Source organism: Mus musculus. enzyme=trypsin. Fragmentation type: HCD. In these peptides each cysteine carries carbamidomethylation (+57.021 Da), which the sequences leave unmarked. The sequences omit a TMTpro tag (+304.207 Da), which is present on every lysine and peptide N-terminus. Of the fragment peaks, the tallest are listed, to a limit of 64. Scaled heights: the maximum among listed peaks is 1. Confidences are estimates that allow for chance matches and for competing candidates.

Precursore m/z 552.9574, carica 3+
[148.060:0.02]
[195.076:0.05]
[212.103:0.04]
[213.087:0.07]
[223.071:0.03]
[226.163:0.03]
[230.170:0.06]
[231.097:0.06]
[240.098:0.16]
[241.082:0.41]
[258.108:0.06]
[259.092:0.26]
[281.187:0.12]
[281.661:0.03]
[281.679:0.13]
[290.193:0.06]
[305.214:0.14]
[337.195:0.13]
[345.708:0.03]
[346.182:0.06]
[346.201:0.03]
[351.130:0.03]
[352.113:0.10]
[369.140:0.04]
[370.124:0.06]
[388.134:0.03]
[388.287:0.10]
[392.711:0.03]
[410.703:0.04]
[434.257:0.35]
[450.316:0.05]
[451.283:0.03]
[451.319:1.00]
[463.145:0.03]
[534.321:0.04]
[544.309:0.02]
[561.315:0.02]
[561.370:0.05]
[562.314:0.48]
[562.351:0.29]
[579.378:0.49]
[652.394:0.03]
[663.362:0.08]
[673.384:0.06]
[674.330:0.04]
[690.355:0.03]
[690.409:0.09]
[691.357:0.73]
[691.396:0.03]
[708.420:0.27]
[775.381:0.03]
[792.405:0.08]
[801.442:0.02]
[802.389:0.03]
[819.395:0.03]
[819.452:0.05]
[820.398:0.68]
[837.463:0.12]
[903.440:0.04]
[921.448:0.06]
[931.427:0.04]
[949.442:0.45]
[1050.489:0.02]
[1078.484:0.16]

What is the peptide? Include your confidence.
EQEEEEQK (confidence 0.99)

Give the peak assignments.
y1 451.319
y1 2+ 226.163
y2 579.378
y2 2+ 290.193
y3 708.420
y4 837.463
b1 434.257
b2 562.314
b3 691.357
b4 820.398
b5 949.442
b6 1078.484
y2-H2O 561.370
y2-NH3 562.351
y2-NH3 2+ 281.679
y3-H2O 690.409
y3-NH3 691.396
y3-H2O 2+ 345.708
y3-NH3 2+ 346.201
y4-H2O 819.452
b2-H2O 544.309
b3-NH3 674.330
b4-H2O 802.389
b5-H2O 931.427
a2 534.321
a3 663.362
a4 792.405
a5 921.448
a6 1050.489
internal EE-CO 231.097
internal QE-H2O 240.098
internal EE-H2O 241.082
internal QE 258.108
internal EE 259.092
internal EEE-H2O 370.124
internal EEE 388.134
tag ion 305.214

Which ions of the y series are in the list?
y1, y2, y3 and y4.